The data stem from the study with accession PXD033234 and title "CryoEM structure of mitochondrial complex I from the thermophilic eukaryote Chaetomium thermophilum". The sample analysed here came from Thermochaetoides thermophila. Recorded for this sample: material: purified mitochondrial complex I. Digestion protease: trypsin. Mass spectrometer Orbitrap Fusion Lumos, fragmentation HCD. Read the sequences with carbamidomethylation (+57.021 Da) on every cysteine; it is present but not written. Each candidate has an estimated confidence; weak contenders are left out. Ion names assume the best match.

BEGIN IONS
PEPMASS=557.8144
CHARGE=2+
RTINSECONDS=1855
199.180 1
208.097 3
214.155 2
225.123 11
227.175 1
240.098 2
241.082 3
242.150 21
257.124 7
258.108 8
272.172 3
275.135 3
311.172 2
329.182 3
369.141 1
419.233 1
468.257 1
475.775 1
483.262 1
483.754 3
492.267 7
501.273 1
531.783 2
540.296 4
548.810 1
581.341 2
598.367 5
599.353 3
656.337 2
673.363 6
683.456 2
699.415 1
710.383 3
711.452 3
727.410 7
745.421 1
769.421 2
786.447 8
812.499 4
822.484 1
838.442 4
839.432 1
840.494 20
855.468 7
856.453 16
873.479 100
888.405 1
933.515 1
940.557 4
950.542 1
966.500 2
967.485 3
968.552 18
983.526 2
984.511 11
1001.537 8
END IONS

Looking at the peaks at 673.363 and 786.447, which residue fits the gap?
The distance between the peaks is 113.084, which fits the residue mass of leucine or isoleucine (L/I), 113.084.

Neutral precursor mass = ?
It comes to 1113.614 Da, via (m/z − 1.00728) × 2.

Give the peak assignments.
275.135 is y2 | 673.363 is y5 | 786.447 is y6 | 873.479 is y7 | 1001.537 is y8 | 501.273 is y8^2 | 242.150 is b2 | 329.182 is b3 | 598.367 is b5 | 711.452 is b6 | 840.494 is b7 | 968.552 is b8 | 257.124 is y2-H2O | 258.108 is y2-NH3 | 656.337 is y5-NH3 | 769.421 is y6-NH3 | 855.468 is y7-H2O | 856.453 is y7-NH3 | 983.526 is y8-H2O | 984.511 is y8-NH3 | 492.267 is y8-H2O^2 | 225.123 is b2-NH3 | 311.172 is b3-H2O | 581.341 is b5-NH3 | 822.484 is b7-H2O | 950.542 is b8-H2O | 475.775 is b8-H2O^2 | 214.155 is a2 | 683.456 is a6 | 812.499 is a7 | 940.557 is a8 | 548.810 is prec-H2O^2

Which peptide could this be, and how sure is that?
- LQSLRLEQQ	99%

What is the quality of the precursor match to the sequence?
The computed m/z is 557.8144; the error is therefore 0.0 ppm.

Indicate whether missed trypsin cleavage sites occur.
1 altogether: after R5.